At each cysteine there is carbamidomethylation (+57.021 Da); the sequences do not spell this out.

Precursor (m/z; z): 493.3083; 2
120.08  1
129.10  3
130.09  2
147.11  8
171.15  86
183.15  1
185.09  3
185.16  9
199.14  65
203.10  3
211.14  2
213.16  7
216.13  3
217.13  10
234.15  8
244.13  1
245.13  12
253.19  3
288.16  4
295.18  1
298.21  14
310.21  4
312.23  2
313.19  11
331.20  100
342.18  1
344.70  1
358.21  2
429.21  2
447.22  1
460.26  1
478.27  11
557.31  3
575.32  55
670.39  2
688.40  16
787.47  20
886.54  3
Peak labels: 331.20: y3, 171.15: a2, 199.14: b2, 575.32: y5, 787.47: y7, 688.40: y6, 298.21: b3, 245.13: internal-PF, 478.27: y4, 313.19: y3-H2O, 217.13: internal-PF-CO, 185.16: internal-VL-CO, 234.15: y2, 147.11: y1, 213.16: internal-VL, 288.16: y5++, 310.21: internal-VLP, 185.09: internal-PS, 129.10: y1-H2O, 886.54: y8, 557.31: y5-H2O, 216.13: y2-H2O, 211.14: internal-LP, 358.21: internal-LPF, 429.21: internal-PFPS, 312.23: internal-VVL, 670.39: y6-H2O, 130.09: y1-NH3, 120.08: immonium F, 344.70: y6++, 460.26: y4-H2O, 342.18: internal-PFP, 183.15: internal-LP-CO
Proposed peptide: VVVLPFPSK 99%
Modified residues: none | Intensity explained: 98% | Bonds covered: 8 of 8 | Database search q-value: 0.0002

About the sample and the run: The sample was digested using trypsin. Spectra from Q Exactive HF-X.